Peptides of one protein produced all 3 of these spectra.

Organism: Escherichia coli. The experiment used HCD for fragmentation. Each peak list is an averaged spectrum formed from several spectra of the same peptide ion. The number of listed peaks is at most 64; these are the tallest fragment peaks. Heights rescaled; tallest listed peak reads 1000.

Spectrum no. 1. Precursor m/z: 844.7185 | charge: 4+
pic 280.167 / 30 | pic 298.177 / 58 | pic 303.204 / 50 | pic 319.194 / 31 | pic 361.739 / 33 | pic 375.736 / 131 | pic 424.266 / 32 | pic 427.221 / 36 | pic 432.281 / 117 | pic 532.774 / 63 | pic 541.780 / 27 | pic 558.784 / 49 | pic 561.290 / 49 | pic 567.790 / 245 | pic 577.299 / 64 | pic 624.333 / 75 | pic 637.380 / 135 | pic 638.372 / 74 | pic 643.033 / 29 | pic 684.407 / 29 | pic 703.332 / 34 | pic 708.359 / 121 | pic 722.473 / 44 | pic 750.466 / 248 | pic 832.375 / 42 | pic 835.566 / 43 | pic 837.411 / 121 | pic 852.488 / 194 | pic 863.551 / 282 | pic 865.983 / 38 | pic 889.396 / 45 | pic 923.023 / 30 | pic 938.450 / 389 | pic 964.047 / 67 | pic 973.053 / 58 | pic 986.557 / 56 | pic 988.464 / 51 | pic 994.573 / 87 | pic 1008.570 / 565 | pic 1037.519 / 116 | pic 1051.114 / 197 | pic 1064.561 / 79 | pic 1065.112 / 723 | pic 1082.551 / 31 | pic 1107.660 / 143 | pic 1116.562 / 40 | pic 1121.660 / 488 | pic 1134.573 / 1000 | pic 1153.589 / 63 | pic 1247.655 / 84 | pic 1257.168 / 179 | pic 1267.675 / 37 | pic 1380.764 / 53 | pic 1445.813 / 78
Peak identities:
280.167 int(PVT-H2O)
298.177 int(PVT)
303.204 y3
319.194 b6++
375.736 b7++
424.266 b4
427.221 int(PVTE)
432.281 b8++
558.784 y10-H2O++
561.290 y5
567.790 y10++
624.333 y11++
637.380 b6
703.332 int(PVTEFE)
708.359 y6
722.473 a7
750.466 b7
835.566 a8
863.551 b8
865.983 b15++
938.450 y8
964.047 b17-H2O++
973.053 b17++
1008.570 b18++
1037.519 y9
1065.112 b19++
1116.562 y10-H2O
1121.660 b20++
1134.573 y10
1247.655 y11
1257.168 y22++
1445.813 b13
ID: GRPIVNLLPLEQDERITAILPVTEFEEGVK
Match confidence: 99%

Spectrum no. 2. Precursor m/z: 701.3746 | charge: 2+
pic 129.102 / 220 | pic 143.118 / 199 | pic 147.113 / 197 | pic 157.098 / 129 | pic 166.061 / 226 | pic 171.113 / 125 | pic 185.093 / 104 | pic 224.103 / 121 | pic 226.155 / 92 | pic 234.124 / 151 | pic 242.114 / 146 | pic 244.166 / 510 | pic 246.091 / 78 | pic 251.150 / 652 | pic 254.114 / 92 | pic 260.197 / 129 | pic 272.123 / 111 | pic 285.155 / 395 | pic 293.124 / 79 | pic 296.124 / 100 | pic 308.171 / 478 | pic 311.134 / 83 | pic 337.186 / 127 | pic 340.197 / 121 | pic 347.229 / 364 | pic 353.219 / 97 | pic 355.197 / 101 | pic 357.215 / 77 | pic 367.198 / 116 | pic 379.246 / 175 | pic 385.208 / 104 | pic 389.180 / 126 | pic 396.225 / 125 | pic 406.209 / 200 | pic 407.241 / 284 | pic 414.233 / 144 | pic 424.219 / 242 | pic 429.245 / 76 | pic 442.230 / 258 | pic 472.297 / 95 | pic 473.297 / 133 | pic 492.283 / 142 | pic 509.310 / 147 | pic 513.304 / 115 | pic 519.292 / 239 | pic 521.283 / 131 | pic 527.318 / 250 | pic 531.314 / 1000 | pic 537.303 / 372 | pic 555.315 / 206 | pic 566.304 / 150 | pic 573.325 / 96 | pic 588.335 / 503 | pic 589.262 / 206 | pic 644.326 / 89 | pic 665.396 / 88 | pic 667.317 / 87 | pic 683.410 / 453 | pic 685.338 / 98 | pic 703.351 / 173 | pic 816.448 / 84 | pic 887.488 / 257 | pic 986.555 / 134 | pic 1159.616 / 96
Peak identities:
129.102 y1-H2O
143.118 a2
147.113 y1
171.113 b2
226.155 y2-H2O
244.166 y2
285.155 b3
355.197 y3-NH3
429.245 y4
566.304 y5
816.448 y7
887.488 y8
986.555 y9
ID: GINMVALHHGQPK
Match confidence: 99%

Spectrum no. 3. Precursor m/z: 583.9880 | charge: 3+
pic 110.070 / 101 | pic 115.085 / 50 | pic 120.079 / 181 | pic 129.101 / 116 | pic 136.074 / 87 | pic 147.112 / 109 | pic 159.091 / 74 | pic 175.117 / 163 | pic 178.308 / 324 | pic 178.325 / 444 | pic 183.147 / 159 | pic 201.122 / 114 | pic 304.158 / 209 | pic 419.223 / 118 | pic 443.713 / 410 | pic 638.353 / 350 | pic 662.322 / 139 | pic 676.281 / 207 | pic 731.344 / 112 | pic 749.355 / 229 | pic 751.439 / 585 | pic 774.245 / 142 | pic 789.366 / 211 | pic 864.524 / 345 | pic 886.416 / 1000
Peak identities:
175.117 y1
304.158 y2
443.713 y7++
638.353 b6
676.281 y5
751.439 b7
789.366 y6
864.524 b8
886.416 y7
ID: GRPIVN[Deamidated]LLPLEQDER
Match confidence: 99%

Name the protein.
DNA gyrase subunit A (gyrA, P0AES4).

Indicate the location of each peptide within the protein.
GINMVALHHGQPK (331-343), GRPIVNLLPLEQDER (616-630), GRPIVNLLPLEQDERITAILPVTEFEEGVK (616-645).

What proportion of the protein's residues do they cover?
Sequence coverage: 43/875 residues, 5%.